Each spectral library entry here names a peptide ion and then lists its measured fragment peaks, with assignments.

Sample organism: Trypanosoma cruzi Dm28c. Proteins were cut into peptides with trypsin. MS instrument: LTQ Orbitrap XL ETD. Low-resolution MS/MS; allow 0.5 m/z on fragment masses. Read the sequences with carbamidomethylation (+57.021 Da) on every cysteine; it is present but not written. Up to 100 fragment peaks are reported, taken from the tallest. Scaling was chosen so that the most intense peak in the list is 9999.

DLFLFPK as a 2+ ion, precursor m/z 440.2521
185.1 [199] 201.1 [3598][a2] 202.1 [304] 222.2 [178] 229.1 [2243][b2] 244.1 [590][y2] 249.3 [252] 277.2 [249] 280.3 [220] 284.2 [185]
293.2 [213] 298.2 [187] 304.3 [227] 308.1 [258] 309.1 [336] 312.2 [176] 315.2 [192] 323.2 [188] 325.1 [184] 326.3 [553]
327.2 [674] 328.2 [246] 330.2 [668] 331.2 [724] 332.2 [380] 334.3 [189] 337.2 [267] 339.6 [293] 341.2 [250] 342.3 [184]
345.3 [202] 346.3 [316] 347.1 [176] 348.2 [218][a3] 349.3 [204] 351.3 [244] 353.3 [230] 354.3 [222] 358.2 [1074][b3-H2O] 359.2 [322][b3-H2O isotope]
360.2 [272] 361.2 [218] 362.1 [208] 364.0 [226] 365.2 [231] 366.2 [226] 367.3 [324] 368.4 [383] 373.4 [210] 375.3 [249]
376.2 [1169][b3] 377.2 [607] 378.2 [517] 379.1 [583] 380.2 [531] 381.2 [365] 382.3 [601] 383.4 [219] 384.3 [226] 387.1 [222]
388.2 [405] 389.0 [280] 391.3 [1809][y3] 392.3 [796] 393.1 [400] 394.2 [1774] 395.2 [1473] 396.1 [1080] 397.3 [500] 398.3 [203]
400.1 [262] 402.2 [351] 403.3 [216] 404.3 [1211] 405.2 [969] 406.3 [213] 407.5 [672] 408.5 [356] 409.4 [425] 410.4 [481]
411.4 [389] 412.2 [1283] 413.1 [1118] 414.1 [495] 416.4 [244] 422.3 [226] 423.2 [352] 461.3 [291] 474.5 [290] 489.3 [747][b4]
504.3 [3410][y4] 505.2 [1078][y4 isotope] 508.6 [175] 522.1 [242] 562.1 [216] 618.4 [209] 619.5 [276] 636.5 [510] 651.4 [9999][y5] 652.4 [2458][y5 isotope]
Estimated probability: 0.98